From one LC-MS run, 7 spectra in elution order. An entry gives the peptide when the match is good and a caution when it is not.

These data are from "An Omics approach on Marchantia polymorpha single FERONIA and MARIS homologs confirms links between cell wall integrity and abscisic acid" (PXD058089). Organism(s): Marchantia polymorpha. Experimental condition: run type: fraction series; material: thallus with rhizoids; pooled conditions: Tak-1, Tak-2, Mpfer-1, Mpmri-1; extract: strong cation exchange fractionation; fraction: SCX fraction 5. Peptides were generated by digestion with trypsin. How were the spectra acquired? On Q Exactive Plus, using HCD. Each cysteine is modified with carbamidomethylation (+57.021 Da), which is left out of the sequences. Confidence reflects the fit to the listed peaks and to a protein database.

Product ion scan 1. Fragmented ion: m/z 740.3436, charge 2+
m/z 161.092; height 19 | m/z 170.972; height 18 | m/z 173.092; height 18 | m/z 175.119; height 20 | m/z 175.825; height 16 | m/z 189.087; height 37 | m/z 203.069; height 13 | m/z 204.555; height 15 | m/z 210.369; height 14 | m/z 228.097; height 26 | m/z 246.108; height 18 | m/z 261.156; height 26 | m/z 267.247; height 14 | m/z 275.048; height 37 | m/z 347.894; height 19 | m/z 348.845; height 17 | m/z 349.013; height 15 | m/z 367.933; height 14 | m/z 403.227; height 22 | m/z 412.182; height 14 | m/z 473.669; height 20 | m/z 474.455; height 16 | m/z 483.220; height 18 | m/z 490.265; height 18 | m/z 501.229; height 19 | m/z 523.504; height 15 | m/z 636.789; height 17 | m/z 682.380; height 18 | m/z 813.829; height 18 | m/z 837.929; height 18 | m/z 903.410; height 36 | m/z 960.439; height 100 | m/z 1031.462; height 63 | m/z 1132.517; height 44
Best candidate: TSGTTAGYSYSAANK isolated at M+1
Confidence in the match: confident, 99%
Formula: C62H95N17O25 | Explained intensity: 57% | Backbone bonds with an ion: 9 of 14 | Residues whose order the peaks leave open: T1-S2, Y8-Y10, N14-K15
Peak annotations:
m/z 161.092; height 19; label a2 | m/z 170.972; height 18; label n/a | m/z 173.092; height 18; label int(TA) | m/z 175.119; height 20; label n/a | m/z 175.825; height 16; label n/a | m/z 189.087; height 37; label b2 | m/z 203.069; height 13; label n/a | m/z 204.555; height 15; label n/a | m/z 210.369; height 14; label n/a | m/z 228.097; height 26; label b3-H2O | m/z 246.108; height 18; label b3 | m/z 261.156; height 26; label y2 | m/z 267.247; height 14; label n/a | m/z 275.048; height 37; label n/a | m/z 347.894; height 19; label n/a | m/z 348.845; height 17; label n/a | m/z 349.013; height 15; label n/a | m/z 367.933; height 14; label n/a | m/z 403.227; height 22; label y4 | m/z 412.182; height 14; label n/a | m/z 473.669; height 20; label n/a | m/z 474.455; height 16; label n/a | m/z 483.220; height 18; label n/a | m/z 490.265; height 18; label y5 | m/z 501.229; height 19; label b6-H2O | m/z 523.504; height 15; label n/a | m/z 636.789; height 17; label y13-H2O 2+ | m/z 682.380; height 18; label n/a | m/z 813.829; height 18; label n/a | m/z 837.929; height 18; label n/a | m/z 903.410; height 36; label y8 | m/z 960.439; height 100; label y9 | m/z 1031.462; height 63; label y10 | m/z 1132.517; height 44; label y11

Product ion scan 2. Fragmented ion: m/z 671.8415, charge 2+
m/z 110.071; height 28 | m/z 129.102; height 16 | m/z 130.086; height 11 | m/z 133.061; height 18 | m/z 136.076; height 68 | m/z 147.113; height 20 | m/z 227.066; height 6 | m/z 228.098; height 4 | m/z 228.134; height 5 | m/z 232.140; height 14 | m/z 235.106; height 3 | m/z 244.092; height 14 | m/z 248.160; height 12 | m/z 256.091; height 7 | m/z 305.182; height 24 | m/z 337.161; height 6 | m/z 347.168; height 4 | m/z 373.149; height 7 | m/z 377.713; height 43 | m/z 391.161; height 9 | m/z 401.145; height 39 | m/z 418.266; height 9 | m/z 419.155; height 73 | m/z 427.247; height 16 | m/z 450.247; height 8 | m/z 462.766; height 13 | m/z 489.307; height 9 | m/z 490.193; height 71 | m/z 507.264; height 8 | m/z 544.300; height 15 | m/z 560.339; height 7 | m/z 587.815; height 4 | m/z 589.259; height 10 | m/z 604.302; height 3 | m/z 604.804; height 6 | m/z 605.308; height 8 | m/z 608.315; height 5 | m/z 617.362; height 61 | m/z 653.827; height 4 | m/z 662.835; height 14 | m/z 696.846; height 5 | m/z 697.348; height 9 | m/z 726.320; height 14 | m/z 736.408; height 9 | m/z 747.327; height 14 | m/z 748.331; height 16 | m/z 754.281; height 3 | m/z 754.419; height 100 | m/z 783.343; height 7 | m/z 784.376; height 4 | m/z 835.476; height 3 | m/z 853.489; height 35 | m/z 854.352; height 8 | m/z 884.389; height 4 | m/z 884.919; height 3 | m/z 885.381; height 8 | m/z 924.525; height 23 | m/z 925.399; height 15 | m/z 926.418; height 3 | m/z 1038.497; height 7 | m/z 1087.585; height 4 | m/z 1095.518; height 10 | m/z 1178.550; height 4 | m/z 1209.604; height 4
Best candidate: AN[Ammonia-loss]SYAVHGAALGTK
Confidence in the match: leaning, 75%
Also possible: something unlisted (doubtful, 25%)
Peak annotations:
m/z 110.071; height 28; label imm H | m/z 129.102; height 16; label y1-H2O | m/z 130.086; height 11; label y1-NH3 | m/z 133.061; height 18; label n/a | m/z 136.076; height 68; label imm Y | m/z 147.113; height 20; label y1 | m/z 227.066; height 6; label n/a | m/z 228.098; height 4; label a3 | m/z 228.134; height 5; label n/a | m/z 232.140; height 14; label n/a | m/z 235.106; height 3; label int(YA) | m/z 244.092; height 14; label n/a | m/z 248.160; height 12; label y2 | m/z 256.091; height 7; label b3 | m/z 305.182; height 24; label y3 | m/z 337.161; height 6; label int(HGAA) | m/z 347.168; height 4; label n/a | m/z 373.149; height 7; label n/a | m/z 377.713; height 43; label y8 2+ | m/z 391.161; height 9; label a4 | m/z 401.145; height 39; label b4-H2O | m/z 418.266; height 9; label y4 | m/z 419.155; height 73; label b4 | m/z 427.247; height 16; label y9 2+ | m/z 450.247; height 8; label n/a | m/z 462.766; height 13; label y10 2+ | m/z 489.307; height 9; label y5 | m/z 490.193; height 71; label b5 | m/z 507.264; height 8; label n/a | m/z 544.300; height 15; label y11 2+ | m/z 560.339; height 7; label y6 | m/z 587.815; height 4; label y12 2+ | m/z 589.259; height 10; label b6 | m/z 604.302; height 3; label n/a | m/z 604.804; height 6; label n/a | m/z 605.308; height 8; label n/a | m/z 608.315; height 5; label n/a | m/z 617.362; height 61; label y7 | m/z 653.827; height 4; label n/a | m/z 662.835; height 14; label parent-H2O 2+ | m/z 696.846; height 5; label n/a | m/z 697.348; height 9; label n/a | m/z 726.320; height 14; label b7 | m/z 736.408; height 9; label y8-H2O | m/z 747.327; height 14; label n/a | m/z 748.331; height 16; label n/a | m/z 754.281; height 3; label n/a | m/z 754.419; height 100; label y8 | m/z 783.343; height 7; label b8 | m/z 784.376; height 4; label n/a | m/z 835.476; height 3; label y9-H2O | m/z 853.489; height 35; label y9 | m/z 854.352; height 8; label n/a | m/z 884.389; height 4; label n/a | m/z 884.919; height 3; label n/a | m/z 885.381; height 8; label n/a | m/z 924.525; height 23; label y10 | m/z 925.399; height 15; label n/a | m/z 926.418; height 3; label n/a | m/z 1038.497; height 7; label b11 | m/z 1087.585; height 4; label y11 | m/z 1095.518; height 10; label b12 | m/z 1178.550; height 4; label b13-H2O | m/z 1209.604; height 4; label n/a

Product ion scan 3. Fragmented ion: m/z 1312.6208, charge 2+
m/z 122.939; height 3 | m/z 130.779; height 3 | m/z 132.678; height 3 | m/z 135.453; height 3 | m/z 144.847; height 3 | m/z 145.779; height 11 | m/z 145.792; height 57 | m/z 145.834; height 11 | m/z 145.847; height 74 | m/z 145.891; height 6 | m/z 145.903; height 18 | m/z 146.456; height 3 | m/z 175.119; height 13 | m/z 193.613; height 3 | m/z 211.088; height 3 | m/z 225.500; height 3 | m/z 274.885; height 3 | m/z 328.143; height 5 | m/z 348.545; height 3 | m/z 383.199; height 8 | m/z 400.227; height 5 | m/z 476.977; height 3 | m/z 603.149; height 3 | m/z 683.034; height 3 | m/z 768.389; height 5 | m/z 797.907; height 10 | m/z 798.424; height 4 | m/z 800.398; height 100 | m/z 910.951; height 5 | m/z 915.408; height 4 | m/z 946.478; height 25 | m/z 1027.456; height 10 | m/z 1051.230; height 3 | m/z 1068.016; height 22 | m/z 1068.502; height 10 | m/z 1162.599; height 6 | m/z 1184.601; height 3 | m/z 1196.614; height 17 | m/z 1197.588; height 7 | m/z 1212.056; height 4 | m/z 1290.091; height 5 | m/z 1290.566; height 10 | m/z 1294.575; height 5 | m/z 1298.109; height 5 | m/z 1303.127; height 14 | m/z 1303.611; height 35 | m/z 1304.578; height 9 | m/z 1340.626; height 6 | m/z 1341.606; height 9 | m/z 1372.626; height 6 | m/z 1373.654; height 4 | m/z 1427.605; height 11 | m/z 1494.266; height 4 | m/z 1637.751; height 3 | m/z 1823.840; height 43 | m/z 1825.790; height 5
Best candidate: SNTGEGGEAPERLEPLADGTQNPQR isolated at M+1
Confidence in the match: fairly confident, 90%
Formula: C106H171N35O43 | Explained intensity: 48% | Backbone bonds with an ion: 10 of 24 | Residues whose order the peaks leave open: S1-E5, G6-E8, P10-E11, R12-E14, P15-L16, G19-N22, P23-Q24
Peak annotations:
m/z 122.939; height 3; label n/a | m/z 130.779; height 3; label n/a | m/z 132.678; height 3; label n/a | m/z 135.453; height 3; label n/a | m/z 144.847; height 3; label n/a | m/z 145.779; height 11; label n/a | m/z 145.792; height 57; label n/a | m/z 145.834; height 11; label n/a | m/z 145.847; height 74; label n/a | m/z 145.891; height 6; label n/a | m/z 145.903; height 18; label n/a | m/z 146.456; height 3; label n/a | m/z 175.119; height 13; label y1 | m/z 193.613; height 3; label n/a | m/z 211.088; height 3; label n/a | m/z 225.500; height 3; label n/a | m/z 274.885; height 3; label n/a | m/z 328.143; height 5; label n/a | m/z 348.545; height 3; label n/a | m/z 383.199; height 8; label y3-NH3 | m/z 400.227; height 5; label y3 | m/z 476.977; height 3; label n/a | m/z 603.149; height 3; label n/a | m/z 683.034; height 3; label n/a | m/z 768.389; height 5; label n/a | m/z 797.907; height 10; label y14 2+ | m/z 798.424; height 4; label n/a | m/z 800.398; height 100; label y7 | m/z 910.951; height 5; label y16 2+ | m/z 915.408; height 4; label y8 | m/z 946.478; height 25; label y17 2+ | m/z 1027.456; height 10; label n/a | m/z 1051.230; height 3; label n/a | m/z 1068.016; height 22; label y20 2+ | m/z 1068.502; height 10; label n/a | m/z 1162.599; height 6; label n/a | m/z 1184.601; height 3; label n/a | m/z 1196.614; height 17; label y11 | m/z 1197.588; height 7; label n/a | m/z 1212.056; height 4; label n/a | m/z 1290.091; height 5; label n/a | m/z 1290.566; height 10; label n/a | m/z 1294.575; height 5; label n/a | m/z 1298.109; height 5; label n/a | m/z 1303.127; height 14; label parent-H2O 2+ | m/z 1303.611; height 35; label parent-NH3 2+ | m/z 1304.578; height 9; label n/a | m/z 1340.626; height 6; label n/a | m/z 1341.606; height 9; label n/a | m/z 1372.626; height 6; label n/a | m/z 1373.654; height 4; label n/a | m/z 1427.605; height 11; label b14 | m/z 1494.266; height 4; label n/a | m/z 1637.751; height 3; label b16 | m/z 1823.840; height 43; label b18 | m/z 1825.790; height 5; label n/a

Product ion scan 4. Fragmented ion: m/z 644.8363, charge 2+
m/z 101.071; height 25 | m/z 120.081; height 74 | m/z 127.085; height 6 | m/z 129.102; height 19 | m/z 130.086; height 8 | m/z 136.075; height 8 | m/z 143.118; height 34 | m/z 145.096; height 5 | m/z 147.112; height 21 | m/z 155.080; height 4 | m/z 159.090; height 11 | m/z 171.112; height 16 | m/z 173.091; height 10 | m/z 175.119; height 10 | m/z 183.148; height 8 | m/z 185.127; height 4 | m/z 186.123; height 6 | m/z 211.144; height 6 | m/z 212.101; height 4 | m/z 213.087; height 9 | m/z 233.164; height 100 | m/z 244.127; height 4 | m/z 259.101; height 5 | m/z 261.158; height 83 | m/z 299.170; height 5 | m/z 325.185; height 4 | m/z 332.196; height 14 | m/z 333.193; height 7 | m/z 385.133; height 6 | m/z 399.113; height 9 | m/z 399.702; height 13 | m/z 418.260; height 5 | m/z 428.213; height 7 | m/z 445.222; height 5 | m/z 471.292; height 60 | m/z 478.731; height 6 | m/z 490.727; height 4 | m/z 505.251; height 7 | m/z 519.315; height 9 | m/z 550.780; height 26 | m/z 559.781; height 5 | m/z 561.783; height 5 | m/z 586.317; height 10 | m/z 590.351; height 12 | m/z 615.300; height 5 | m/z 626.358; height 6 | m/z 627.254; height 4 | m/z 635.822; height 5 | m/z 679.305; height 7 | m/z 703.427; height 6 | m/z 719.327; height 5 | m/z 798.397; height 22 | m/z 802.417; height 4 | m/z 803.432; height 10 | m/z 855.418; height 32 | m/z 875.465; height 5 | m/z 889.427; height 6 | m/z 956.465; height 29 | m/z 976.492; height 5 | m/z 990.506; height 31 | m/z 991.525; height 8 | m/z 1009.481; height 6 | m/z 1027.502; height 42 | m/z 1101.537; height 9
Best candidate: FLATGPDDPINK isolated at M+1
Confidence in the match: confident, 99%
Formula: C58H90N14O19 | Explained intensity: 66% | Backbone bonds with an ion: 8 of 11 | Protein match: 1-acylglycerol-3-phosphate O-acyltransferase (Mp_3g11880, A0AAF6AZV0) | Residues whose order the peaks leave open: F1-L2, P6-D7, P9-I10
Peak annotations:
m/z 101.071; height 25; label n/a | m/z 120.081; height 74; label imm F | m/z 127.085; height 6; label int(GP-CO) | m/z 129.102; height 19; label y1-H2O | m/z 130.086; height 8; label y1-NH3 | m/z 136.075; height 8; label n/a | m/z 143.118; height 34; label n/a | m/z 145.096; height 5; label int(AT-CO) | m/z 147.112; height 21; label y1 | m/z 155.080; height 4; label int(GP) | m/z 159.090; height 11; label n/a | m/z 171.112; height 16; label n/a | m/z 173.091; height 10; label int(AT) | m/z 175.119; height 10; label n/a | m/z 183.148; height 8; label int(PI-CO) | m/z 185.127; height 4; label int(LA) | m/z 186.123; height 6; label n/a | m/z 211.144; height 6; label int(PI) | m/z 212.101; height 4; label n/a | m/z 213.087; height 9; label int(PD) | m/z 233.164; height 100; label a2 | m/z 244.127; height 4; label y2-NH3 | m/z 259.101; height 5; label n/a | m/z 261.158; height 83; label b2 | m/z 299.170; height 5; label n/a | m/z 325.185; height 4; label int(PIN) | m/z 332.196; height 14; label b3 | m/z 333.193; height 7; label n/a | m/z 385.133; height 6; label int(GPDD) | m/z 399.113; height 9; label n/a | m/z 399.702; height 13; label y7 2+ | m/z 418.260; height 5; label n/a | m/z 428.213; height 7; label y8 2+ | m/z 445.222; height 5; label n/a | m/z 471.292; height 60; label y4 | m/z 478.731; height 6; label y9 2+ | m/z 490.727; height 4; label n/a | m/z 505.251; height 7; label y10-H2O 2+ | m/z 519.315; height 9; label n/a | m/z 550.780; height 26; label n/a | m/z 559.781; height 5; label n/a | m/z 561.783; height 5; label n/a | m/z 586.317; height 10; label y5 | m/z 590.351; height 12; label n/a | m/z 615.300; height 5; label n/a | m/z 626.358; height 6; label n/a | m/z 627.254; height 4; label n/a | m/z 635.822; height 5; label parent-NH3 2+ | m/z 679.305; height 7; label n/a | m/z 703.427; height 6; label n/a | m/z 719.327; height 5; label n/a | m/z 798.397; height 22; label y7 | m/z 802.417; height 4; label n/a | m/z 803.432; height 10; label n/a | m/z 855.418; height 32; label y8 | m/z 875.465; height 5; label n/a | m/z 889.427; height 6; label n/a | m/z 956.465; height 29; label y9 | m/z 976.492; height 5; label n/a | m/z 990.506; height 31; label n/a | m/z 991.525; height 8; label n/a | m/z 1009.481; height 6; label n/a | m/z 1027.502; height 42; label b10 | m/z 1101.537; height 9; label n/a

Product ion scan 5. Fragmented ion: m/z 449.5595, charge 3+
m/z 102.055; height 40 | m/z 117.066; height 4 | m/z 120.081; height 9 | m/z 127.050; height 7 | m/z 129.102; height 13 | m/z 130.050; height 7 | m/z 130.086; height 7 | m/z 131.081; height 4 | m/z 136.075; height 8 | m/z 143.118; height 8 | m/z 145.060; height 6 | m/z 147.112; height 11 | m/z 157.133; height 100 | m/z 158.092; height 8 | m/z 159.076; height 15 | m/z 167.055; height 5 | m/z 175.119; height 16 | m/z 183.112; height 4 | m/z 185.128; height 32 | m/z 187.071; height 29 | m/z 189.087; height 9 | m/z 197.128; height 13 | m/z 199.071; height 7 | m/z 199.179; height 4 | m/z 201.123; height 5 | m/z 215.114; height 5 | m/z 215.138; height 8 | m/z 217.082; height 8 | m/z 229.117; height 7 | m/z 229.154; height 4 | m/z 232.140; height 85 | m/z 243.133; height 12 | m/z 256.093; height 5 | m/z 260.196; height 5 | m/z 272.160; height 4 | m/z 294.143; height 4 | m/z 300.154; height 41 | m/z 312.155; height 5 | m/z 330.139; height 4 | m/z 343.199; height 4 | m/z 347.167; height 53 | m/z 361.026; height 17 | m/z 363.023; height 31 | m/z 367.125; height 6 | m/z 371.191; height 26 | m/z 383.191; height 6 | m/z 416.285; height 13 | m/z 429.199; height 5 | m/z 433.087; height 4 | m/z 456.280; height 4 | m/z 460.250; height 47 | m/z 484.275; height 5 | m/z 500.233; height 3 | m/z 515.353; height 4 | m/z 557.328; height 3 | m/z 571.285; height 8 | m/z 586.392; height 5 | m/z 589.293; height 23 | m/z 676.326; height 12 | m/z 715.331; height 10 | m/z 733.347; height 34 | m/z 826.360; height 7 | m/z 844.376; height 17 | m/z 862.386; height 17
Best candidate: AIDALEGSELDGR isolated at M+1
Confidence in the match: confident, 99%
Formula: C55H92N16O23 | Explained intensity: 77% | Backbone bonds with an ion: 11 of 12 | Protein match: RRM domain-containing protein (Mp_3g24820, A0AAF6B4H0) | Residues whose order the peaks leave open: A1-I2
Peak annotations:
m/z 102.055; height 40; label imm E | m/z 117.066; height 4; label int(GS-CO) | m/z 120.081; height 9; label n/a | m/z 127.050; height 7; label int(GS-H2O) | m/z 129.102; height 13; label n/a | m/z 130.050; height 7; label n/a | m/z 130.086; height 7; label n/a | m/z 131.081; height 4; label n/a | m/z 136.075; height 8; label n/a | m/z 143.118; height 8; label n/a | m/z 145.060; height 6; label int(GS) | m/z 147.112; height 11; label n/a | m/z 157.133; height 100; label a2 | m/z 158.092; height 8; label y1-NH3 | m/z 159.076; height 15; label int(DA-CO) | m/z 167.055; height 5; label n/a | m/z 175.119; height 16; label y1 | m/z 183.112; height 4; label n/a | m/z 185.128; height 32; label b2 | m/z 187.071; height 29; label int(DA) | m/z 189.087; height 9; label int(SE-CO) | m/z 197.128; height 13; label n/a | m/z 199.071; height 7; label int(SE-H2O) | m/z 199.179; height 4; label n/a | m/z 201.123; height 5; label int(ID-CO) | m/z 215.114; height 5; label y2-NH3 | m/z 215.138; height 8; label int(LE-CO) | m/z 217.082; height 8; label int(SE) | m/z 229.117; height 7; label int(ID) | m/z 229.154; height 4; label n/a | m/z 232.140; height 85; label y2 | m/z 243.133; height 12; label int(LE) | m/z 256.093; height 5; label n/a | m/z 260.196; height 5; label n/a | m/z 272.160; height 4; label a3 | m/z 294.143; height 4; label n/a | m/z 300.154; height 41; label b3 | m/z 312.155; height 5; label n/a | m/z 330.139; height 4; label y3-NH3 | m/z 343.199; height 4; label a4 | m/z 347.167; height 53; label y3 | m/z 361.026; height 17; label n/a | m/z 363.023; height 31; label n/a | m/z 367.125; height 6; label n/a | m/z 371.191; height 26; label b4 | m/z 383.191; height 6; label n/a | m/z 416.285; height 13; label n/a | m/z 429.199; height 5; label int(DALE) | m/z 433.087; height 4; label n/a | m/z 456.280; height 4; label a5 | m/z 460.250; height 47; label y4 | m/z 484.275; height 5; label b5 | m/z 500.233; height 3; label n/a | m/z 515.353; height 4; label n/a | m/z 557.328; height 3; label n/a | m/z 571.285; height 8; label y5-H2O | m/z 586.392; height 5; label n/a | m/z 589.293; height 23; label y5 | m/z 676.326; height 12; label y6 | m/z 715.331; height 10; label y7-H2O | m/z 733.347; height 34; label y7 | m/z 826.360; height 7; label n/a | m/z 844.376; height 17; label y8-H2O | m/z 862.386; height 17; label y8

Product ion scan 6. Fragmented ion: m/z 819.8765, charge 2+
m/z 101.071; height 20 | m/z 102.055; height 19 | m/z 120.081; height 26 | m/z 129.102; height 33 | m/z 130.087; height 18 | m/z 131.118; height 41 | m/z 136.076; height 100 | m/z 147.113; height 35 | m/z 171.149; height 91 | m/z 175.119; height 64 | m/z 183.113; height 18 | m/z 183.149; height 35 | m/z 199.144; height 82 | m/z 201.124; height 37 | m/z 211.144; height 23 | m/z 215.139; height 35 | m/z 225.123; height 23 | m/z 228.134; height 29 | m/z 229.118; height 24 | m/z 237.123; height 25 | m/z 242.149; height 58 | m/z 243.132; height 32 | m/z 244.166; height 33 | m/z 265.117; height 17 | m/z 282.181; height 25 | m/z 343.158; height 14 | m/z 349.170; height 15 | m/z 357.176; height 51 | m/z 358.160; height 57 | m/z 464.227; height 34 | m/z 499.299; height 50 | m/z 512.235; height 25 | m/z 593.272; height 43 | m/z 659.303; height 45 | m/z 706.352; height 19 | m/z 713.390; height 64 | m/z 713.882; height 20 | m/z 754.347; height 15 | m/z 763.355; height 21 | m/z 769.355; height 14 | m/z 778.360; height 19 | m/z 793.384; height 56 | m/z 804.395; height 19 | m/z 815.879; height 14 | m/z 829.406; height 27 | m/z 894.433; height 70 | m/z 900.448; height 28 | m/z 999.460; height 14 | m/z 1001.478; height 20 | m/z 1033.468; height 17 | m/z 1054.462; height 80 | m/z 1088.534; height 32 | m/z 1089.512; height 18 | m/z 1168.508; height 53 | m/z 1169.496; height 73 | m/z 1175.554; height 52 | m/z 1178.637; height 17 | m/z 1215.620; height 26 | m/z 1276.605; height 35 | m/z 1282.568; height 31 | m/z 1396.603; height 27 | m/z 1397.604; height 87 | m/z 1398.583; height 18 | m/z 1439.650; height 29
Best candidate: LQDLN[Deamidated]CTSIESAMR
Confidence in the match: fairly confident, 95%
Formula: C65H111N19O26S2 | Explained intensity: 32% | Backbone bonds with an ion: 10 of 13 | Protein match: Large ribosomal subunit protein uL11c (AXG93_2035s1510, A0A176VQ30) | Residues whose order the peaks leave open: L1-Q2, S11-M13
Peak annotations:
m/z 101.071; height 20; label imm Q | m/z 102.055; height 19; label imm E | m/z 120.081; height 26; label n/a | m/z 129.102; height 33; label n/a | m/z 130.087; height 18; label n/a | m/z 131.118; height 41; label n/a | m/z 136.076; height 100; label n/a | m/z 147.113; height 35; label n/a | m/z 171.149; height 91; label n/a | m/z 175.119; height 64; label y1 | m/z 183.113; height 18; label n/a | m/z 183.149; height 35; label n/a | m/z 199.144; height 82; label n/a | m/z 201.124; height 37; label n/a | m/z 211.144; height 23; label n/a | m/z 215.139; height 35; label n/a | m/z 225.123; height 23; label b2-NH3 | m/z 228.134; height 29; label n/a | m/z 229.118; height 24; label n/a | m/z 237.123; height 25; label n/a | m/z 242.149; height 58; label b2 | m/z 243.132; height 32; label n/a | m/z 244.166; height 33; label n/a | m/z 265.117; height 17; label n/a | m/z 282.181; height 25; label n/a | m/z 343.158; height 14; label n/a | m/z 349.170; height 15; label n/a | m/z 357.176; height 51; label b3 | m/z 358.160; height 57; label n/a | m/z 464.227; height 34; label y4 | m/z 499.299; height 50; label n/a | m/z 512.235; height 25; label n/a | m/z 593.272; height 43; label y5 | m/z 659.303; height 45; label n/a | m/z 706.352; height 19; label y6 | m/z 713.390; height 64; label n/a | m/z 713.882; height 20; label n/a | m/z 754.347; height 15; label n/a | m/z 763.355; height 21; label n/a | m/z 769.355; height 14; label n/a | m/z 778.360; height 19; label n/a | m/z 793.384; height 56; label y7 | m/z 804.395; height 19; label n/a | m/z 815.879; height 14; label n/a | m/z 829.406; height 27; label n/a | m/z 894.433; height 70; label y8 | m/z 900.448; height 28; label n/a | m/z 999.460; height 14; label n/a | m/z 1001.478; height 20; label n/a | m/z 1033.468; height 17; label n/a | m/z 1054.462; height 80; label y9 | m/z 1088.534; height 32; label n/a | m/z 1089.512; height 18; label n/a | m/z 1168.508; height 53; label n/a | m/z 1169.496; height 73; label y10 | m/z 1175.554; height 52; label n/a | m/z 1178.637; height 17; label n/a | m/z 1215.620; height 26; label n/a | m/z 1276.605; height 35; label n/a | m/z 1282.568; height 31; label y11 | m/z 1396.603; height 27; label n/a | m/z 1397.604; height 87; label y12 | m/z 1398.583; height 18; label n/a | m/z 1439.650; height 29; label n/a

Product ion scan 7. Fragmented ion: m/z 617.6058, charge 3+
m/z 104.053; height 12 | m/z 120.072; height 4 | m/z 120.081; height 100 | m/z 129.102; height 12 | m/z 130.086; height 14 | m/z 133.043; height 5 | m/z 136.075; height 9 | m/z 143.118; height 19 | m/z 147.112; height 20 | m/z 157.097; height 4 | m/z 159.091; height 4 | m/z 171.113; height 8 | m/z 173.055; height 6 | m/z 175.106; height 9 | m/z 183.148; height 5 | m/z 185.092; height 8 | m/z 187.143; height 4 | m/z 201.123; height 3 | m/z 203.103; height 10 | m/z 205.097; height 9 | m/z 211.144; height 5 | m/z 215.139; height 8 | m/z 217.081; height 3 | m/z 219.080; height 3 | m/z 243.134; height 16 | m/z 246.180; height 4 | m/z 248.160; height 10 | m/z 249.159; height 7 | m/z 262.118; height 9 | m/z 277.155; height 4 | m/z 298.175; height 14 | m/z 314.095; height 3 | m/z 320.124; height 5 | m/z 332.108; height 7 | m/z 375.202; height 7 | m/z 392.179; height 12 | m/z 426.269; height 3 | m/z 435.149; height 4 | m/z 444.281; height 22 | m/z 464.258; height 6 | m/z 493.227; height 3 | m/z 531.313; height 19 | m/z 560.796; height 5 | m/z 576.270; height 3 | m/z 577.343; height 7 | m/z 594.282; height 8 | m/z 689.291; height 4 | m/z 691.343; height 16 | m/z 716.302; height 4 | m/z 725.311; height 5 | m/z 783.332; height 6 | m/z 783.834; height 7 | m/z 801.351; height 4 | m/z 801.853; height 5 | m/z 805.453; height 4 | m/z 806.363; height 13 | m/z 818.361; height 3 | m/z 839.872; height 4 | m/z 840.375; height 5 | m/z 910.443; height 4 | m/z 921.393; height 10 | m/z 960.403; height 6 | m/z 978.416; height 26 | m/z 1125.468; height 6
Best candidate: TTLYDMFGDDCSPTVK isolated at M+1
Confidence in the match: confident, 99%
Formula: C79H120N18O29S2 | Explained intensity: 70% | Backbone bonds with an ion: 11 of 15 | Protein match: Peptidase C14 caspase domain-containing protein (AXG93_237s1000, A0A176VKF0) | Residues whose order the peaks leave open: L3-D5, P13-T14
Peak annotations:
m/z 104.053; height 12; label imm M | m/z 120.072; height 4; label n/a | m/z 120.081; height 100; label imm F | m/z 129.102; height 12; label y1-H2O | m/z 130.086; height 14; label y1-NH3 | m/z 133.043; height 5; label imm C(cam) | m/z 136.075; height 9; label imm Y | m/z 143.118; height 19; label n/a | m/z 147.112; height 20; label y1 | m/z 157.097; height 4; label n/a | m/z 159.091; height 4; label n/a | m/z 171.113; height 8; label n/a | m/z 173.055; height 6; label int(GD) | m/z 175.106; height 9; label a2 | m/z 183.148; height 5; label n/a | m/z 185.092; height 8; label b2-H2O | m/z 187.143; height 4; label int(TL-CO) | m/z 201.123; height 3; label int(TV) | m/z 203.103; height 10; label b2 | m/z 205.097; height 9; label int(FG) | m/z 211.144; height 5; label n/a | m/z 215.139; height 8; label int(TL) | m/z 217.081; height 3; label n/a | m/z 219.080; height 3; label n/a | m/z 243.134; height 16; label n/a | m/z 246.180; height 4; label y2 | m/z 248.160; height 10; label n/a | m/z 249.159; height 7; label int(LY-CO) | m/z 262.118; height 9; label n/a | m/z 277.155; height 4; label int(LY) | m/z 298.175; height 14; label b3-H2O | m/z 314.095; height 3; label n/a | m/z 320.124; height 5; label int(FGD) | m/z 332.108; height 7; label n/a | m/z 375.202; height 7; label n/a | m/z 392.179; height 12; label int(LYD) | m/z 426.269; height 3; label y4-H2O | m/z 435.149; height 4; label int(FGDD) | m/z 444.281; height 22; label y4 | m/z 464.258; height 6; label n/a | m/z 493.227; height 3; label int(TLYD) | m/z 531.313; height 19; label y5 | m/z 560.796; height 5; label n/a | m/z 576.270; height 3; label b5-H2O | m/z 577.343; height 7; label n/a | m/z 594.282; height 8; label b5 | m/z 689.291; height 4; label n/a | m/z 691.343; height 16; label y6 | m/z 716.302; height 4; label n/a | m/z 725.311; height 5; label b6 | m/z 783.332; height 6; label n/a | m/z 783.834; height 7; label n/a | m/z 801.351; height 4; label n/a | m/z 801.853; height 5; label n/a | m/z 805.453; height 4; label n/a | m/z 806.363; height 13; label y7 | m/z 818.361; height 3; label n/a | m/z 839.872; height 4; label n/a | m/z 840.375; height 5; label n/a | m/z 910.443; height 4; label n/a | m/z 921.393; height 10; label y8 | m/z 960.403; height 6; label y9-H2O | m/z 978.416; height 26; label y9 | m/z 1125.468; height 6; label n/a